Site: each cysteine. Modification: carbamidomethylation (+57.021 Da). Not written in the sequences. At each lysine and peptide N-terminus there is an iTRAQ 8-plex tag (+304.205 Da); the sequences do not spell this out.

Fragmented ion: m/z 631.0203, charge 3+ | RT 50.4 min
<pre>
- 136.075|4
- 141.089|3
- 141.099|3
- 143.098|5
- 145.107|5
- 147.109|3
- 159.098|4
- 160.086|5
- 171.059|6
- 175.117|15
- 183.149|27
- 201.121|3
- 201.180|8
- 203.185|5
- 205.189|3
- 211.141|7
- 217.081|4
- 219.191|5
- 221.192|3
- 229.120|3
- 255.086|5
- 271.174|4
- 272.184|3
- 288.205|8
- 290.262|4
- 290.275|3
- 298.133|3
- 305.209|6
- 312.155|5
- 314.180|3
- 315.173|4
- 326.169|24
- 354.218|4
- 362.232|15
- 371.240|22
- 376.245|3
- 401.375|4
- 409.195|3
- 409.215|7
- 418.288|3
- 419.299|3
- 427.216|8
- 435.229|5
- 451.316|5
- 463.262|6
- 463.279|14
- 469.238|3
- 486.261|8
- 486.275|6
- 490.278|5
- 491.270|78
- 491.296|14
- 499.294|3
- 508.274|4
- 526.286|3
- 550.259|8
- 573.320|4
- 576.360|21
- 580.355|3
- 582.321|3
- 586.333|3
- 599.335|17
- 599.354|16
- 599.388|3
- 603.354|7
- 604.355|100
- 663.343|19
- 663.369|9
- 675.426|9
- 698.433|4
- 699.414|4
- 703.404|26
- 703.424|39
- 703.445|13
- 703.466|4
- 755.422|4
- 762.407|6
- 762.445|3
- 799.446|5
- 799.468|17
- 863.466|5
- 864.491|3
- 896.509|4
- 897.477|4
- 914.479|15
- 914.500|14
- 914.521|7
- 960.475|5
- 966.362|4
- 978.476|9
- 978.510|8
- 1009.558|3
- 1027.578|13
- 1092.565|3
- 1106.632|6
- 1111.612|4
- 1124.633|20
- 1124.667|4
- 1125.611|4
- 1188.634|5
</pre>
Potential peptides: {"GELVPLDTVLDM(+15.99)LR": 0.99}
PTMs: oxidation on M12 | Elemental formula: C76[13C]7H143N20[15N]O26S | Mass error: -2.6 ppm | Intensity explained: 49% | From protein: Adenylate kinase isoenzyme 1 (Ak1, Q9R0Y5) | Protein positions: 64-77 | Order taken from the database: P5-L6
Fragment annotation:
- y_1, 175.117
- y_2, 288.205
- y_3, 435.229
- y_4, 550.259
- y_5, 663.343
- y_6, 762.407
- y_7, 863.466
- y_8, 978.476
- y_10, 1188.634
- b_1, 362.232
- b_2, 491.270
- b_3, 604.355
- b_4, 703.424
- y_2-NH3, 271.174
- y_3-CH4SO, 371.240
- y_4-CH4SO, 486.261
- y_8-H2O, 960.475
- b_3-H2O, 586.333
- b_8-H2O, 1111.612
- a_2, 463.279
- a_3, 576.360
- a_4, 675.426
- internal-PLD, 326.169
- internal-PLDT, 427.216
- internal-PLDTV, 526.286
- cleaved tag, 305.209

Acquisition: The sample originates from Mus musculus. Conditions of this sample: material: cultured fibroblast cells; time: 24 h treatment; medium: DMEM with 10% fetal bovine serum; mixed in run: normal NIH-3T3 and Ras-transformed NIH-3T3 cells treated with vehicle (DMSO), geldanamycin, PU-H71 or pochoxime A. The digest was prepared with trypsin. MS used: TripleTOF 5600.